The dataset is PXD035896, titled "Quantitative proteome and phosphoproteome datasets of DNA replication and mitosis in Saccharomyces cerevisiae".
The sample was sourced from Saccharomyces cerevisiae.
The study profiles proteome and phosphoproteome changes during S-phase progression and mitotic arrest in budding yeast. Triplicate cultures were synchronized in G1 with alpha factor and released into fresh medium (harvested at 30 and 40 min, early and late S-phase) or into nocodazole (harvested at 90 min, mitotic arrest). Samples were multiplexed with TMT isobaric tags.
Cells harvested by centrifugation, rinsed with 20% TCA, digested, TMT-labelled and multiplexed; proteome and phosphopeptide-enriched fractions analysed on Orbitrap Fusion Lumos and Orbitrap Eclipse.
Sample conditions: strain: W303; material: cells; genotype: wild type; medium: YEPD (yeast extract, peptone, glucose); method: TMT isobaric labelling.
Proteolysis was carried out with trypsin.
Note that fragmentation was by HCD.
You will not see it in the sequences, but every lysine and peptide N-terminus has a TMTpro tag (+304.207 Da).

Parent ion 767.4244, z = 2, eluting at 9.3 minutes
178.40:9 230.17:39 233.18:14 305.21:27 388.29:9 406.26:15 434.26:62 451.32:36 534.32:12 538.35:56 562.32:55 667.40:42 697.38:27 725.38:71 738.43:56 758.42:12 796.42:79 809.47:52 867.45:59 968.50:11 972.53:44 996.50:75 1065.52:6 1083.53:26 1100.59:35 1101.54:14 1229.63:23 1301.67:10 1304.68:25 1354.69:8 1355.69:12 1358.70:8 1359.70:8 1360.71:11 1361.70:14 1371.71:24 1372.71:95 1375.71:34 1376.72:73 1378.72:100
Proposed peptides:
- EQYAAESK 0.99
Molecular formula: C55[13C]14H110N12[15N]4O22; Calculated mass: 1532.8332 Da; Precursor mass error: +0.7 ppm; Explained intensity: 62%; From protein: Large ribosomal subunit protein uL18 (RPL5, P26321); Protein positions: 263-270; Taxon: Saccharomyces cerevisiae
Annotation:
305.21 → intact tag
406.26 → a1
434.26 → b1
451.32 → y1
534.32 → a2
538.35 → y2
562.32 → b2
667.40 → y3
697.38 → a3
725.38 → b3
738.43 → y4
758.42 → p-H2O(2+)
796.42 → b4
809.47 → y5
867.45 → b5
968.50 → a6
972.53 → y6
996.50 → b6
1065.52 → b7-H2O
1083.53 → b7
1100.59 → y7